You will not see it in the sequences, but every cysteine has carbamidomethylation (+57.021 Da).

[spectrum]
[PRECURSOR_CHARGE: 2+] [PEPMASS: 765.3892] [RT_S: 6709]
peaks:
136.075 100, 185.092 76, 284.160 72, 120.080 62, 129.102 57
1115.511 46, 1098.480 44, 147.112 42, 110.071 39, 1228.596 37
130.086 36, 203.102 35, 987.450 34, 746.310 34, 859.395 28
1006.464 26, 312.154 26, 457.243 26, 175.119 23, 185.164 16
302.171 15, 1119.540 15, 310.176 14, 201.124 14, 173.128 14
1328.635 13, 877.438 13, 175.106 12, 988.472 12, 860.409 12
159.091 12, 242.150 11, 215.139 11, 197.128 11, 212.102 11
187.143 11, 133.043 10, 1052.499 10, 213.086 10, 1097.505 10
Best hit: TTVIQQLCEFYK (confident, 99%)
PTMs: only the fixed ones; Matched intensity: 75%; Bond coverage: 9 of 11; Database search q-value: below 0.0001; From protein: Adk (MEDL_53731, A0A8S3U7C8); Order taken from the database: C8-E9
Matched peaks: 120.080: imm(F), 129.102: y1-H2O, 130.086: y1-NH3, 133.043: imm(C(cam)), 136.075: imm(Y), 147.112: y1, 173.128: int. TV-CO, 175.106: a2, 185.092: b2-H2O, 201.124: int. TV, 203.102: b2, 242.150: int. IQ, 284.160: b3-H2O, 302.171: b3, 310.176: y2, 457.243: y3, 746.310: y5, 859.395: y6, 987.450: y7, 1097.505: y8-H2O, 1098.480: y8-NH3, 1115.511: y8, 1228.596: y9

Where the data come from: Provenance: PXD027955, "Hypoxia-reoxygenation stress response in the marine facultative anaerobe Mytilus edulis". The sample was sourced from Mytilus edulis. Sample conditions: material: digestive gland mitochondria; extract: phosphoprotein enrichment; treatment: hypoxia-reoxygenation (10 min anoxia, 15 min reoxygenation). Protein digestion was performed with trypsin. Spectrometer: Q Exactive.